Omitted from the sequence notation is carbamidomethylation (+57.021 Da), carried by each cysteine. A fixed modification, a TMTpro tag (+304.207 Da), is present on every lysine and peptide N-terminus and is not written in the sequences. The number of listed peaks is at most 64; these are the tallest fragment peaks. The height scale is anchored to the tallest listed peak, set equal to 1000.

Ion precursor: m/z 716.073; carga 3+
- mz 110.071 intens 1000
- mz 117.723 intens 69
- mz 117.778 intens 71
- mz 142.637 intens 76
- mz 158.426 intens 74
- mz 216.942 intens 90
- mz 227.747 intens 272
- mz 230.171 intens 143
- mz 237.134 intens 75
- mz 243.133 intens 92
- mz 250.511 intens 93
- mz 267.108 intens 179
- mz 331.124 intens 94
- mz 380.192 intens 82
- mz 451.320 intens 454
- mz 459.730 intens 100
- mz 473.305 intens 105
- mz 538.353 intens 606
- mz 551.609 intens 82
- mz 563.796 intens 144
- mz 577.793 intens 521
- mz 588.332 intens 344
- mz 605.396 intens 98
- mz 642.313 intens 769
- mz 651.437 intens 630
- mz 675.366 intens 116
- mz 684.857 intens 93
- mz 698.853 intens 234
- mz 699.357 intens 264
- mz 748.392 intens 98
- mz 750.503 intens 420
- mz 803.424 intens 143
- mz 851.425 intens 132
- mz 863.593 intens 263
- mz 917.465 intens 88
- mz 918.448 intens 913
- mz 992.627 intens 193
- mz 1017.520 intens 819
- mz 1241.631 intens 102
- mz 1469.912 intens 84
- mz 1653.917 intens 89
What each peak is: 110.071 is imm. H; 237.134 is int. VH; 243.133 is int. EL; 267.108 is int. HE; 331.124 is int. DSQ; 380.192 is int. HEL; 451.320 is y_1; 473.305 is b_2; 538.353 is y_2; 577.793 is b_8^2; 588.332 is b_3; 642.313 is b_9^2; 651.437 is y_3; 675.366 is b_4; 698.853 is b_10^2; 699.357 is b_10^2+i; 748.392 is b_11^2; 750.503 is y_4; 803.424 is b_5; 863.593 is y_5; 918.448 is b_6; 992.627 is y_6; 1017.520 is b_7
Putative peptide: PADSQDVHELVLSK
Conf.: near certain
Monoisotopic mass: 2145.1927 Da; Explained intensity: 82%; Cleavages seen: 12 of 13; Protein: Structural maintenance of chromosomes flexible hinge domain-containing protein 1 (SMCHD1, A6NHR9); Taxon: Homo sapiens

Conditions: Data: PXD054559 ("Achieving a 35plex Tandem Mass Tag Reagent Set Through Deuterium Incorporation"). The sample analysed here came from Homo sapiens. Sample details: material: cells. The digesting enzyme was trypsin. How were the ions fragmented? By HCD.